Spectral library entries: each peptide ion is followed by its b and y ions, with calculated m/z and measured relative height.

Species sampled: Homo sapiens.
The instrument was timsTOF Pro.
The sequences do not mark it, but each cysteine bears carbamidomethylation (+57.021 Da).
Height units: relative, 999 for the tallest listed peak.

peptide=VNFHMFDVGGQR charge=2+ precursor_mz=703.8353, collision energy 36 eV
516.289: 999 y5
631.316: 815 y6
909.425: 781 y8
776.355: 735 b6
361.187: 620 b3
417.220: 517 y4
498.246: 505 b4
778.384: 505 y7
1046.484: 505 y9
629.286: 264 b5
1193.552: 115 y10

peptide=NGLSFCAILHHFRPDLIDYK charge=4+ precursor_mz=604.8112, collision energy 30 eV
777.415: 999 y12^2+
833.957: 999 y13^2+
425.203: 941 y3
519.256: 723 b5
310.176: 609 y2
372.188: 609 b4
652.343: 379 y10^2+
699.343: 368 b12^2+
285.156: 344 b3
863.451: 310 y7
651.371: 287 y5
869.475: 287 y14^2+
583.814: 276 y9^2+
1303.679: 264 y10
720.873: 253 y11^2+
949.491: 241 y15^2+

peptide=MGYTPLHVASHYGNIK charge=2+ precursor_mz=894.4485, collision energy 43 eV
663.317: 999 b6
899.444: 771 b8
1125.580: 614 y10
352.133: 508 b3
431.261: 473 y4
970.482: 456 b9
1335.717: 368 y12
731.383: 350 y6
818.416: 210 y7
889.453: 210 y8
594.325: 175 y5

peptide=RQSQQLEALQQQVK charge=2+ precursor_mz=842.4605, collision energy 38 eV
628.316: 999 b5
1054.564: 543 b9
870.443: 353 b7
943.521: 323 y8
374.240: 309 y3
502.298: 147 y4

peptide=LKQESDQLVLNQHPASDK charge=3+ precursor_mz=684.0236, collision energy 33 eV
776.392: 999 y14^2+
675.362: 900 y12^2+
942.489: 651 b8
242.186: 545 b2
1009.506: 530 y9
517.262: 507 y5
698.875: 507 b12^2+
391.693: 492 y7^2+
370.245: 439 b3
471.748: 401 b8^2+
577.824: 394 b10^2+
448.715: 371 y8^2+
654.321: 356 y6
349.172: 348 y3
894.966: 348 b16^2+
896.422: 348 y8
554.791: 340 y10^2+
904.942: 333 y16^2+
840.913: 325 y15^2+
499.287: 318 b4
586.320: 318 b5
968.990: 318 y17^2+
611.333: 310 y11^2+
1154.642: 250 b10
420.209: 212 y4
767.405: 204 b13^2+
1108.575: 182 y10
505.257: 174 y9^2+
782.379: 174 y7
1041.557: 83 b9
701.346: 76 b6
829.405: 76 b7